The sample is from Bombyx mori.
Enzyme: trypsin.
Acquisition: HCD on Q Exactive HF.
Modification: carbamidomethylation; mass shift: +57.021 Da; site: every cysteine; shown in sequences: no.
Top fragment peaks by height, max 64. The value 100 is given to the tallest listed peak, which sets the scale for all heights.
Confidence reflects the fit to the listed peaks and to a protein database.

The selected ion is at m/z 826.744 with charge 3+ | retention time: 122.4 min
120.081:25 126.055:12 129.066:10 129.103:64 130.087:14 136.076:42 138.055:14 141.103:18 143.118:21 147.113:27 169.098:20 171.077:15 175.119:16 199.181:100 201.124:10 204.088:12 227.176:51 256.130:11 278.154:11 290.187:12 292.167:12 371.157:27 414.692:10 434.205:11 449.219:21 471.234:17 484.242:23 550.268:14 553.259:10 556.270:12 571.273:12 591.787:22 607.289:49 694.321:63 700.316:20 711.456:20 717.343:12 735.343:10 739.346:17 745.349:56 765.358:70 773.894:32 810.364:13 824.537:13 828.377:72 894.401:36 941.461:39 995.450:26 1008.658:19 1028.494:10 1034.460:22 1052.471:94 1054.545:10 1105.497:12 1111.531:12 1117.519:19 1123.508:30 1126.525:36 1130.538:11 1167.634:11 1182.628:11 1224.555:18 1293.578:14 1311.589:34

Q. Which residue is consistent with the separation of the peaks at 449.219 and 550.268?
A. Peak-to-peak difference 101.049; matches threonine (T), residue mass 101.048.

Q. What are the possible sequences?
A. IIPASDLSEQISTAGTEASGTGNMK
Chance of being right: 99%
Other contenders: none

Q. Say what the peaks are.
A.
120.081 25 ?
126.055 12 ?
129.066 10 internal AG
129.103 64 y1-H2O+
130.087 14 y1-NH3+
136.076 42 ?
138.055 14 ?
141.103 18 internal PA-CO
143.118 21 ?
147.113 27 y1+
169.098 20 internal PA
171.077 15 ?
175.119 16 ?
199.181 100 a2+
201.124 10 internal LS
204.088 12 ?
227.176 51 b2+
256.130 11 internal PAS
278.154 11 y2+
290.187 12 ?
292.167 12 ?
371.157 27 internal PASD
414.692 10 ?
434.205 11 ?
449.219 21 y4+
471.234 17 ?
484.242 23 internal PASDL
550.268 14 y5+
553.259 10 ?
556.270 12 ?
571.273 12 internal PASDLS
591.787 22 ?
607.289 49 y6+
694.321 63 y7+
700.316 20 ?
711.456 20 ?
717.343 12 ?
735.343 10 ?
739.346 17 ?
745.349 56 ?
765.358 70 y8+
773.894 32 ?
810.364 13 ?
824.537 13 ?
828.377 72 ?
894.401 36 y9+
941.461 39 ?
995.450 26 y10+
1008.658 19 ?
1028.494 10 ?
1034.460 22 y11-H2O+
1052.471 94 y11+
1054.545 10 b10+
1105.497 12 y12-H2O+
1111.531 12 ?
1117.519 19 y23-H2O++
1123.508 30 y12+
1126.525 36 y23++
1130.538 11 ?
1167.634 11 b11+
1182.628 11 ?
1224.555 18 y13+
1293.578 14 y14-H2O+
1311.589 34 y14+

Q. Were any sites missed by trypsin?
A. No missed cleavages.

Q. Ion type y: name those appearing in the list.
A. y1, y2, y4, y5, y6, y7, y8, y9, y10, y11, y12, y13, y14 and y23.

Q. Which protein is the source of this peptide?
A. Alpha-1,4 glucan phosphorylase (100144545, B2CMB5), residues 656 to 680.

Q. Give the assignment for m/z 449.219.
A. It is y4+ at m/z 449.219: the last 4 residues (GNMK), charge 1+.